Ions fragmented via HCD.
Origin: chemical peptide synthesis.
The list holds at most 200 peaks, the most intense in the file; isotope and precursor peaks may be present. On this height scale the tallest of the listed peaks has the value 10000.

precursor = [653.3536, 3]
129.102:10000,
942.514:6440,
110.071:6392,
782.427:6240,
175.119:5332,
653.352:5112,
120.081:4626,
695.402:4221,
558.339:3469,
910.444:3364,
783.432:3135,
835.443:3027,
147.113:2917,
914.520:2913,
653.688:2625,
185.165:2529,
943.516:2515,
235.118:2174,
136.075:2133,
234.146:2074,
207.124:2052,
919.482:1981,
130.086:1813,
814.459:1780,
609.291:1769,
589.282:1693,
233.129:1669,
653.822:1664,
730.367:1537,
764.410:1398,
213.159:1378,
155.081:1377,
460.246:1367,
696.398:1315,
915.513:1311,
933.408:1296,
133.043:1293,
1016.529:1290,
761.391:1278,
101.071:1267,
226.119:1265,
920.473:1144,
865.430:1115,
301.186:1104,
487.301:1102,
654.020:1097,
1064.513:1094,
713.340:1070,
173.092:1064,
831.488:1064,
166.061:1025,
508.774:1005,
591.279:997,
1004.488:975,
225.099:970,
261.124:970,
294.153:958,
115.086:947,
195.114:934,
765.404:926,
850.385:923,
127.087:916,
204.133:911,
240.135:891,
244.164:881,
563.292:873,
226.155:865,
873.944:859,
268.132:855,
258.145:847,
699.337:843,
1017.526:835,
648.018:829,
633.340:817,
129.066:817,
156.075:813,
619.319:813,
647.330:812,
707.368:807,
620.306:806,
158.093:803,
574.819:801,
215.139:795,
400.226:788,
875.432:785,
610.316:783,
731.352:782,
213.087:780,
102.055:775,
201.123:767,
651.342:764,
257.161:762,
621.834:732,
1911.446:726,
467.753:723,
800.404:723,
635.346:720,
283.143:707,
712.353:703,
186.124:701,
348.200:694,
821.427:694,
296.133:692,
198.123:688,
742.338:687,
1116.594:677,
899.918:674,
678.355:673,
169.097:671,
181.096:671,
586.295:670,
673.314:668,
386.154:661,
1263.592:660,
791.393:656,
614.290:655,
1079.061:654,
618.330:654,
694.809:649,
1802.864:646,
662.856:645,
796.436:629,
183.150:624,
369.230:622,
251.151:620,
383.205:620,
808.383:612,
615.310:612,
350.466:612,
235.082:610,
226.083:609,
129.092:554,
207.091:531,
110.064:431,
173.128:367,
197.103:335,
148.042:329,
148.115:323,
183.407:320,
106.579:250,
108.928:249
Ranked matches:
  LVGPRGFSQPHSHAQALR [near certain, 99%]
Formula: C86H136N30O23; Calculated monoisotopic mass: 1957.0395 Da; Precursor mass error: -0.3 ppm; Backbone bonds with an ion: 10 of 17; Observed mass: 1957.039 Da
Peaks accounted for:
175.12	y1
487.30	y4
558.34	y5
695.40	y6
348.20	y6++
782.43	y7
919.48	y8
460.25	y8++
1016.53	y9
508.77	y9++
213.16	b2
814.46	b8
942.51	b9
800.40	b15++
158.09	y1-NH3
764.41	y7-H2O
765.40	y7-NH3
383.21	y7-NH3++
796.44	b8-H2O
791.39	b15-H2O++
185.17	a2
914.52	a9
653.35	precursor+++
296.13	internal SHA
101.07	Imm-Q
110.07	Imm-H
120.08	Imm-F
653.69	precursor+++ M+1
654.02	precursor+++ M+2
783.43	y7 M+1
943.52	b9 M+1
1017.53	y9 M+1